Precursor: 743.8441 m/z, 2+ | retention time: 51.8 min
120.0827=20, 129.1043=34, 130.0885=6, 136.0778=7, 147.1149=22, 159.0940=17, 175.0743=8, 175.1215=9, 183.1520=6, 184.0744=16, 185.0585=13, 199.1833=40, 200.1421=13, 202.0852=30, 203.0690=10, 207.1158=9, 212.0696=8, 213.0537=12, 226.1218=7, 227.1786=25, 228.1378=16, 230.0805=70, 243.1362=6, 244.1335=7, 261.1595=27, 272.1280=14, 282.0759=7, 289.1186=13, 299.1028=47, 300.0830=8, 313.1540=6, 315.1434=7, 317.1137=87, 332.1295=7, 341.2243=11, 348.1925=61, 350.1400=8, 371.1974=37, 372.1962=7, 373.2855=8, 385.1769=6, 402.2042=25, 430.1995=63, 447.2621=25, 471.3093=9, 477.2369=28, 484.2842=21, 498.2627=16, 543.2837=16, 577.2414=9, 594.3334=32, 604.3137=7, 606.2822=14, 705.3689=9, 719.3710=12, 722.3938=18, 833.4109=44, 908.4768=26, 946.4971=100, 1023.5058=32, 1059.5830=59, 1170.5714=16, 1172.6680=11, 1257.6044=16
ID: NDSFDWQFVSNK (secure)
Molecular formula: C67H91N17O22
Error: +14.2 ppm
Cleavages seen: 10 of 11
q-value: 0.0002
Observed mass: 1485.674 Da
Stretches of unproven order: N1-D2
Peak assignments: imm(F) at 120.0827 | y1-H2O at 129.1043 | y1-NH3 at 130.0885 | y1 at 147.1149 | imm(W) at 159.0940 | int(DS-CO) at 175.0743 | int(DS-H2O) at 185.0585 | a2 at 202.0852 | int(DS) at 203.0690 | b2-H2O at 212.0696 | b2-NH3 at 213.0537 | b2 at 230.0805 | y2-NH3 at 244.1335 | y2 at 261.1595 | a3 at 289.1186 | b3-H2O at 299.1028 | b3 at 317.1137 | int(DSF-H2O) at 332.1295 | y3 at 348.1925 | int(DSF) at 350.1400 | y4 at 447.2621 | y5 at 594.3334 | y6-NH3 at 705.3689 | y6 at 722.3938 | y7 at 908.4768 | y8 at 1023.5058 | y9 at 1170.5714 | y10 at 1257.6044

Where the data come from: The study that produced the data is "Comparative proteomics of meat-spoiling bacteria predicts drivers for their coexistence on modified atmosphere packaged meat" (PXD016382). Sample details: material: bacterial cells; medium: meat simulation medium; time: exponential growth phase. Peptides were generated by digestion with trypsin. Run on Q Exactive HF-X, fragmented with HCD.